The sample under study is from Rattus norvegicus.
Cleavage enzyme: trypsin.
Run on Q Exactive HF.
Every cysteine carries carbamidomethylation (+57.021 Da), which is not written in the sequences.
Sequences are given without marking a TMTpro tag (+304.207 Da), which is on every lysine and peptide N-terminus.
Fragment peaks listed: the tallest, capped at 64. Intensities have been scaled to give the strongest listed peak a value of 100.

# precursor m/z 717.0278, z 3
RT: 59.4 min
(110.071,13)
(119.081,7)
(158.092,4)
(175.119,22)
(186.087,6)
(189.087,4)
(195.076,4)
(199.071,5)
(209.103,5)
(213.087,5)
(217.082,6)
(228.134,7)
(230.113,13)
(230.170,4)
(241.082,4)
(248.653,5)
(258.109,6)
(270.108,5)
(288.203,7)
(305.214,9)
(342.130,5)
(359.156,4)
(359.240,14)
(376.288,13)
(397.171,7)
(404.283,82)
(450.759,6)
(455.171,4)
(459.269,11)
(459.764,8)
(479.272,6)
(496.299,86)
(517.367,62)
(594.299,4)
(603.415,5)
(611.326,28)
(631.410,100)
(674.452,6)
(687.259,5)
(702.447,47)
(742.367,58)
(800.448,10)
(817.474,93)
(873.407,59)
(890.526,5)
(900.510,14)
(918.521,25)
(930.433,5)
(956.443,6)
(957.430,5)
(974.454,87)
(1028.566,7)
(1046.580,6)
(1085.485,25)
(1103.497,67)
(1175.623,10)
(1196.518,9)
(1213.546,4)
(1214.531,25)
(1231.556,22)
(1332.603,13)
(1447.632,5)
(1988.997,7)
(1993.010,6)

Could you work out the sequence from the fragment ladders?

The precursor is at m/z 717.0278, its charge is 3+, and its neutral mass is 2148.062 Da.

Take water plus a proton (19.018) as the start and read the y series from the C-terminus:
y1 175.119: +156.101 = R
y2 288.203: +113.084 = L/I
y3 359.240: +71.037 = A
y4 496.299: +137.059 = H
y5 611.326: +115.027 = D
y6 742.367: +131.041 = M
y7 873.407: +131.040 = M
y8 974.454: +101.047 = T
y9 1103.497: +129.043 = E
y10 1231.556: +128.059 = Q
y11 1332.603: +101.047 = T
y12 1447.632: +115.029 = D
From the last y ion up to MH+: 701.44 = a stretch of undetermined residues

b series, read from the N-terminus, starting from a proton (1.007):
b1 404.283: +403.276 = V with the terminal +304.21
b2 517.367: +113.084 = L/I
b3 631.410: +114.043 = N
b4 702.447: +71.037 = A
b5 817.474: +115.027 = D
b6 918.521: +101.047 = T
b7 1046.580: +128.059 = Q
b8 1175.623: +129.043 = E

Answer: the peptide is VLNADTQETMMDHALR, with calculated mass 2148.063 Da. Note that the steps do not separate L from I.

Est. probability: 0.99
Fragment matches:
| m/z | ion |
|---|---|
| 110.071 | Imm-H |
| 158.092 | y1-NH3 |
| 175.119 | y1 |
| 186.087 | int(NA) |
| 189.087 | int(DT-CO) |
| 199.071 | int(DT-H2O) |
| 209.103 | int(HA) |
| 217.082 | int(DT) |
| 228.134 | int(LN) |
| 230.113 | int(TQ) |
| 248.653 | y4 2+ |
| 258.109 | int(QE) |
| 288.203 | y2 |
| 305.214 | tag ion |
| 359.156 | int(TQE) |
| 359.240 | y3 |
| 376.288 | a1 |
| 404.283 | b1 |
| 455.171 | int(MDHA) |
| 479.272 | y4-NH3 |
| 496.299 | y4 |
| 517.367 | b2 |
| 594.299 | y5-NH3 |
| 603.415 | a3 |
| 611.326 | y5 |
| 631.410 | b3 |
| 674.452 | a4 |
| 702.447 | b4 |
| 742.367 | y6 |
| 800.448 | b5-NH3 |
| 817.474 | b5 |
| 873.407 | y7 |
| 890.526 | a6 |
| 900.510 | b6-H2O |
| 918.521 | b6 |
| 956.443 | y8-H2O |
| 957.430 | y8-NH3 |
| 974.454 | y8 |
| 1028.566 | b7-H2O |
| 1046.580 | b7 |
| 1085.485 | y9-H2O |
| 1103.497 | y9 |
| 1175.623 | b8 |
| 1213.546 | y10-H2O |
| 1214.531 | y10-NH3 |
| 1231.556 | y10 |
| 1332.603 | y11 |
| 1447.632 | y12 |